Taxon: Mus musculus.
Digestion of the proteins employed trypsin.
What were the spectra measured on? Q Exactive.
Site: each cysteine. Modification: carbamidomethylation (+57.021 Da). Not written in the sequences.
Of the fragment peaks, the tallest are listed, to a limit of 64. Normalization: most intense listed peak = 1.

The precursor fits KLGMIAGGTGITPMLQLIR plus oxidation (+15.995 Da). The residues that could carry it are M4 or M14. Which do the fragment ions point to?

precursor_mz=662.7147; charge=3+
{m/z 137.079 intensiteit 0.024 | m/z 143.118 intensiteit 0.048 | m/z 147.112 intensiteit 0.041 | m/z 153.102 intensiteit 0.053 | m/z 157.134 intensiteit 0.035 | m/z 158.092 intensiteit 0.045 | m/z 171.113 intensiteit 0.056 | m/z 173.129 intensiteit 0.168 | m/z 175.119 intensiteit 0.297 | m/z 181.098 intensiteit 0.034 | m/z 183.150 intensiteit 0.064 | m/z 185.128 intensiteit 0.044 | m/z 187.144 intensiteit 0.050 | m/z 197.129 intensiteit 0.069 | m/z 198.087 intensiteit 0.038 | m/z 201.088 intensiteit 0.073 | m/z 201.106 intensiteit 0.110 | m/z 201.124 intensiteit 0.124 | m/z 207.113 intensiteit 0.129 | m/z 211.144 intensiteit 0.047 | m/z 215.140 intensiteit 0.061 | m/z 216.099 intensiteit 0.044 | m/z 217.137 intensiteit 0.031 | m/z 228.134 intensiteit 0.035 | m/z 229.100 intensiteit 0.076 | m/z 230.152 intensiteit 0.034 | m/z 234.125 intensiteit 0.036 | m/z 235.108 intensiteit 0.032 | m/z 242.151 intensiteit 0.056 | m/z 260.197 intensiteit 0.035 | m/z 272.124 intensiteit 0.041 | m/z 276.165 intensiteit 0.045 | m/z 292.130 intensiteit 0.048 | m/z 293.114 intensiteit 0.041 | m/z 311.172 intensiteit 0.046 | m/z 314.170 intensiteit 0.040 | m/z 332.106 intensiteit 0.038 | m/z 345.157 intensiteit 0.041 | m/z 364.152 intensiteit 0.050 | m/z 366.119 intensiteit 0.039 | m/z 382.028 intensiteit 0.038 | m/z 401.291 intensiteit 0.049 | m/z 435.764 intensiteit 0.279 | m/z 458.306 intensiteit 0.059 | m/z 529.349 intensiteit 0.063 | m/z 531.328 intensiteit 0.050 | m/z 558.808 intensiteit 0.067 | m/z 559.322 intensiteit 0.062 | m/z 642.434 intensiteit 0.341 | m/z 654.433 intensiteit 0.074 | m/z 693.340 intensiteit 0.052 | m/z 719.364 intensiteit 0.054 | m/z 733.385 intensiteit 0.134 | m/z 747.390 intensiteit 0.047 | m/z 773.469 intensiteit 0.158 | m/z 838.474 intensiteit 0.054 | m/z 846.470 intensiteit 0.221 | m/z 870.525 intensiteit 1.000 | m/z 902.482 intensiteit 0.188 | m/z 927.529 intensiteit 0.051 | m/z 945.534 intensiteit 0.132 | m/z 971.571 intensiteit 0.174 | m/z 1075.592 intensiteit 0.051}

The modification sits at M4, so the peptide is KLGM(+15.99)IAGGTGITPMLQLIR. y7^2+ at 435.764, y7 at 870.525 and b10 at 902.482 can be matched with the modification on M4, but not with it on M14.

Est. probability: 99%
Fragment annotation: 870.525: y7; 642.434: y5; 175.119: y1; 435.764: y7^2+; 902.482: b10; 971.571: y8; 773.469: y6; 201.106: internal PM-28; 229.100: internal PM; 197.129: internal IT-18; 558.808: b12^2+; 529.349: y4; 559.322: b5; 215.140: internal IT; 242.151: internal LQ; 171.113: internal LG; 838.474: b10-64; 187.144: internal IT-28; 401.291: y3; 143.118: internal LG-28; 158.092: y1-17; 185.128: internal IA; 216.099: internal GGT; 198.087: internal GGT-18; 157.134: internal IA-28